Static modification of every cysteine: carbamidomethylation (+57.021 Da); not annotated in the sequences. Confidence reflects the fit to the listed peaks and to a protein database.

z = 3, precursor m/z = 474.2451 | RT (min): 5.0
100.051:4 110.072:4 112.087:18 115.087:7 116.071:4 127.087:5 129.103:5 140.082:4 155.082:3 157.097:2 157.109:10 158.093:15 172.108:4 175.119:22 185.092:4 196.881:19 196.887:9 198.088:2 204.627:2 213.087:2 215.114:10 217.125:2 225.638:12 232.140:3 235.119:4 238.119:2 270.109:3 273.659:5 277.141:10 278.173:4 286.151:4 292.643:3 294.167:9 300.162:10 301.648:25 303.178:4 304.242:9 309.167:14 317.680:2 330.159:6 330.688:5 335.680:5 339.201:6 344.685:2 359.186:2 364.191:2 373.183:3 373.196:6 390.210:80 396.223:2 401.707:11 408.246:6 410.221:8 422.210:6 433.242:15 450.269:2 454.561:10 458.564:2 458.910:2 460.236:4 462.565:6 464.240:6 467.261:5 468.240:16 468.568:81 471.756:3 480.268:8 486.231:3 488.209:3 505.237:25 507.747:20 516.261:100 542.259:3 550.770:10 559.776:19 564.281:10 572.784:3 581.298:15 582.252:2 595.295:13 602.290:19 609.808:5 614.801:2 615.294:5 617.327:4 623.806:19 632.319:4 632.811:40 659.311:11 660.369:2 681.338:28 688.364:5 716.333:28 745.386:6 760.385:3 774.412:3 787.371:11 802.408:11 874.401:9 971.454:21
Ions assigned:
175.119 y1
232.140 y2
303.178 y3
390.210 y4
505.237 y5
602.290 y6
301.648 y6^2
659.311 y7
330.159 y7^2
716.333 y8
787.371 y9
874.401 y10
971.454 y11
486.231 y11^2
564.281 y12^2
632.811 y13^2
422.210 y13^3
294.167 b2
450.269 b3
225.638 b3^2
317.680 b5^2
410.221 b8^2
516.261 b10^2
559.776 b11^2
595.295 b12^2
623.806 b13^2
157.109 y1-H2O
158.093 y1-NH3
215.114 y2-NH3
286.151 y3-NH3
373.183 y4-NH3
488.209 y5-NH3
292.643 y6-H2O^2
277.141 b2-NH3
433.242 b3-NH3
217.125 b3-NH3^2
617.327 b5-NH3
309.167 b5-NH3^2
688.364 b6-NH3
344.685 b6-NH3^2
745.386 b7-NH3
373.196 b7-NH3^2
802.408 b8-NH3
401.707 b8-NH3^2
507.747 b10-NH3^2
550.770 b11-H2O^2
614.801 b13-H2O^2
615.294 b13-NH3^2
468.240 precursor-H2O^3
468.568 precursor-NH3^3
127.087 internal-GP-CO
155.082 internal-GP
157.097 internal-PS-CO
185.092 internal-PS
213.087 internal-PD
270.109 internal-GPD
110.072 imm. H
112.087 imm. R-NH3
Peptide: RHRPSAGGPDSAGR
Posterior probability: 0.99
Modified residues: none
Molecular formula: C56H93N25O19
Calculated monoisotopic mass: 1419.7080 Da
Precursor error: +3.9 ppm
Explained intensity: 78%
Precursor neutral mass: 1419.713 Da
Stretches of unproven order: none

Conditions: This one is from Homo sapiens. Conditions of this sample: strain: HEK293; material: cells; fraction: 04. The protease here was trypsin. Precursors were fragmented using HCD.